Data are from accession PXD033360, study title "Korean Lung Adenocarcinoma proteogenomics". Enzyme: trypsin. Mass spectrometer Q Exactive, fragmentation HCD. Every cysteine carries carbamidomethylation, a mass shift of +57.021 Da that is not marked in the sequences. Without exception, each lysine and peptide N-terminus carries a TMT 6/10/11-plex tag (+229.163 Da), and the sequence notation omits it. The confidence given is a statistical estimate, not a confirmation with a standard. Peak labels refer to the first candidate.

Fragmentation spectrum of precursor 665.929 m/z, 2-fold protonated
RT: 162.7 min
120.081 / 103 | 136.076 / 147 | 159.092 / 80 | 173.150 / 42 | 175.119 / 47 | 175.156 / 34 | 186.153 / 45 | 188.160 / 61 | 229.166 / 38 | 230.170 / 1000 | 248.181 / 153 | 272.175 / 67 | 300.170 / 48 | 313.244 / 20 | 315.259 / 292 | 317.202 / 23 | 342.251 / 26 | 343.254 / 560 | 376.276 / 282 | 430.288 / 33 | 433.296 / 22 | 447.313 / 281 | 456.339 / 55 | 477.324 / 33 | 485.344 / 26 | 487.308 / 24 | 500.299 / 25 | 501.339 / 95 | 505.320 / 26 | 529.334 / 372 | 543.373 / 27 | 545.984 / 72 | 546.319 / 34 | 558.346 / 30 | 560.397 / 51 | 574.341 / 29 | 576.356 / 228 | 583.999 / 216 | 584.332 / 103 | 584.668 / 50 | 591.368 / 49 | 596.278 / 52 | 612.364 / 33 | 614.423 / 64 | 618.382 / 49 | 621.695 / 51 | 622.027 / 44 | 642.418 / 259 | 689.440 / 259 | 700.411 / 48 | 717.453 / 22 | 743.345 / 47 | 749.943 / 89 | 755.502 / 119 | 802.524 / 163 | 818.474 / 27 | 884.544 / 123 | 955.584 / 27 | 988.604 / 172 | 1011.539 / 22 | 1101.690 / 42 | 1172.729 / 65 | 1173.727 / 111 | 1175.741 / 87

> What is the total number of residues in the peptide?
7 residues.

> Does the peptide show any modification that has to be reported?
No, nothing to report.

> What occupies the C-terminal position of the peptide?
Lysine (K).

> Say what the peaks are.
159.092: imm(W), 230.170: tag ion, 272.175: WI-CO internal, 300.170: WI internal, 315.259: a1, 343.254: b1, 376.276: y1, 430.288: y2-NH3, 447.313: y2, 501.339: a2, 529.334: b2, 558.346: y3-H2O, 576.356: y3, 614.423: a3, 642.418: b3, 689.440: y4, 755.502: b4, 802.524: y5, 884.544: b5, 955.584: b6, 988.604: y6

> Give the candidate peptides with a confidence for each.
1) LWIIEAK: 99%

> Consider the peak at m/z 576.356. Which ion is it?
m/z 576.356 is labelled y3, which refers to the last 3 residues (EAK), charge 1+.